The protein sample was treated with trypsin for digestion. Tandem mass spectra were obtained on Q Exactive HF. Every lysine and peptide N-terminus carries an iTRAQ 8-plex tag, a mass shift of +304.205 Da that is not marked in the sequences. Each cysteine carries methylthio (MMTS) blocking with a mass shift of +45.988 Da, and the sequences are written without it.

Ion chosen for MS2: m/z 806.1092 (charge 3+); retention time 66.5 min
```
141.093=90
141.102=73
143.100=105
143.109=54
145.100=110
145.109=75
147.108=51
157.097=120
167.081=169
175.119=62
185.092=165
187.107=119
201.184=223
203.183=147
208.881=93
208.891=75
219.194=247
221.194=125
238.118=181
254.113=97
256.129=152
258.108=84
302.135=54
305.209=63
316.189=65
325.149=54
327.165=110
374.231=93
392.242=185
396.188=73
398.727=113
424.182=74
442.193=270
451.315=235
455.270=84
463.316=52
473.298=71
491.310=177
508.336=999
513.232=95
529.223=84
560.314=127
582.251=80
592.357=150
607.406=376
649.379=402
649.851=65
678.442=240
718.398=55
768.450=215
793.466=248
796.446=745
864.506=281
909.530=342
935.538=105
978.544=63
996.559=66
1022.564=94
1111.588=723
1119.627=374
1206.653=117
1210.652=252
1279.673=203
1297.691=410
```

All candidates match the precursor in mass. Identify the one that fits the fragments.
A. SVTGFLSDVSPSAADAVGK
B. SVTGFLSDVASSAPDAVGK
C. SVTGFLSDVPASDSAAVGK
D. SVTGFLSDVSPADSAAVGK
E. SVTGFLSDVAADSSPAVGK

A (SVTGFLSDVSPSAADAVGK). Per candidate, the matched b and y ions number 21 for A, 15 for B, 14 for C, 18 for D and 14 for E.

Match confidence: 99%
Annotation: 451.32: y1, 508.34: y2, 607.41: y3, 678.44: y4, 793.47: y5, 864.51: y6, 935.54: y7, 1022.56: y8, 1119.63: y9, 560.31: y9 2+, 1206.65: y10, 392.24: b1, 491.31: b2, 592.36: b3, 649.38: b4, 796.45: b5, 909.53: b6, 996.56: b7, 1111.59: b8, 1210.65: b9, 1297.69: b10, 473.30: b2-H2O, 978.54: b7-H2O, 1279.67: b10-H2O, 463.32: a2, 768.45: a5, 157.10: int. VG, 167.08: int. SP-H2O, 185.09: int. SP, 187.11: int. VS, 238.12: int. PSA-H2O, 256.13: int. PSA, 258.11: int. AAD, 302.14: int. SDV, 327.17: int. PSAA, 442.19: int. PSAAD, 305.21: tag ion